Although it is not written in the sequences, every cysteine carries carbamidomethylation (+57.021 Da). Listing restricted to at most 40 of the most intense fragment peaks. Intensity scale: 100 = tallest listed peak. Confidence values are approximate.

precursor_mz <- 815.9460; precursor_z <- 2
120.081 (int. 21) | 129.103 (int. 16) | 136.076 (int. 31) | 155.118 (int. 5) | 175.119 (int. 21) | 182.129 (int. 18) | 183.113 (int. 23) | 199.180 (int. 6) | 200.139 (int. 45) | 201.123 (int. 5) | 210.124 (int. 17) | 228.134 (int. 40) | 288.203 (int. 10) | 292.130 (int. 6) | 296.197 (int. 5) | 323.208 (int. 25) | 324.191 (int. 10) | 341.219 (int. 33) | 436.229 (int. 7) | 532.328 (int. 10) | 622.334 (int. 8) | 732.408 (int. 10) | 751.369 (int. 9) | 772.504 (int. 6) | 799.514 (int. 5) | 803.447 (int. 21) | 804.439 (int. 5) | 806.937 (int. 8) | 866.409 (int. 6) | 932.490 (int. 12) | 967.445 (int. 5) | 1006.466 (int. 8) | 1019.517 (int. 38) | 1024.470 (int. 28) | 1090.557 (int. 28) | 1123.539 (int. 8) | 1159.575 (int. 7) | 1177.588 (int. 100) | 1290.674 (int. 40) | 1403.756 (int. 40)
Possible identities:
1. QVLISASEAAEMILR | 99%
Share of listed intensity explained: 73%; Cleavages seen: 11 of 14; Organism: Dreissena polymorpha; Order taken from the database: Q1-V2, A10-E11, M12-I13
Matched peaks: 175.119 -> y1 | 183.113 -> int IS-H2O | 200.139 -> a2 | 201.123 -> int IS | 210.124 -> b2-H2O | 228.134 -> b2 | 288.203 -> y2 | 323.208 -> b3-H2O | 324.191 -> b3-NH3 | 341.219 -> b3 | 532.328 -> y4 | 732.408 -> y6 | 803.447 -> y7 | 806.937 -> parent-H2O++ | 932.490 -> y8 | 1019.517 -> y9 | 1090.557 -> y10 | 1159.575 -> y11-H2O | 1177.588 -> y11 | 1290.674 -> y12 | 1403.756 -> y13
Probably mixed in: EADELFAAGEYQVGTDESVFNR, 3+, precursor 816.37. Ions: 436.229 -> y3 | 622.334 -> y5 | 751.369 -> y6 | 967.445 -> y8 | 1024.470 -> y9 | 1123.539 -> y10

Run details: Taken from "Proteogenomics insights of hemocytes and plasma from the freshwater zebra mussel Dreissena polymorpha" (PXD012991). The sample analysed here came from Dreissena polymorpha. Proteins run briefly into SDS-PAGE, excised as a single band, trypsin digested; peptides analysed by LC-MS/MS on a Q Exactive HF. enzyme=trypsin.